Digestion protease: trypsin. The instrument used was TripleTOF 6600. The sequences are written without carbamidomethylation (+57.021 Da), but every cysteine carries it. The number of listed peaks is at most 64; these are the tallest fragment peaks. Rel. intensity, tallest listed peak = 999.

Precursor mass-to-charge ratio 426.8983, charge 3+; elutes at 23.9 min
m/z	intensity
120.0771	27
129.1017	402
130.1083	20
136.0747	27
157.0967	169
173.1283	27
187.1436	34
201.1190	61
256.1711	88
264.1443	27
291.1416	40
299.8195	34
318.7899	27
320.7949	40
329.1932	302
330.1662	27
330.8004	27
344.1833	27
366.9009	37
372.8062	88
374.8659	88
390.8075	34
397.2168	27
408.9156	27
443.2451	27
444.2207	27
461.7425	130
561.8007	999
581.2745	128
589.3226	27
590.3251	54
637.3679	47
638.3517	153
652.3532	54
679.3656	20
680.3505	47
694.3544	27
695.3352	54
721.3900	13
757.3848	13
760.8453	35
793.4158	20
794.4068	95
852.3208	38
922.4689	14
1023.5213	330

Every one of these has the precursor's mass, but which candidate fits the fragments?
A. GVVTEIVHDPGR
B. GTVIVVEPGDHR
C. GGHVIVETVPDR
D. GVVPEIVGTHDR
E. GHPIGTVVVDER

A; GVVTEIVHDPGR. The matched b and y ions number 12 for A, 2 for B, 2 for C, 3 for D and 0 for E.

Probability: 99%
Peak labels: 329.1932 is y3 | 444.2207 is y4 | 581.2745 is y5 | 291.1416 is y5++ | 680.3505 is y6 | 793.4158 is y7 | 397.2168 is y7++ | 922.4689 is y8 | 461.7425 is y8++ | 1023.5213 is y9 | 561.8007 is y10++ | 374.8659 is y10+++ | 157.0967 is b2 | 129.1017 is a2 | 330.1662 is internal VTE | 344.1833 is internal TEI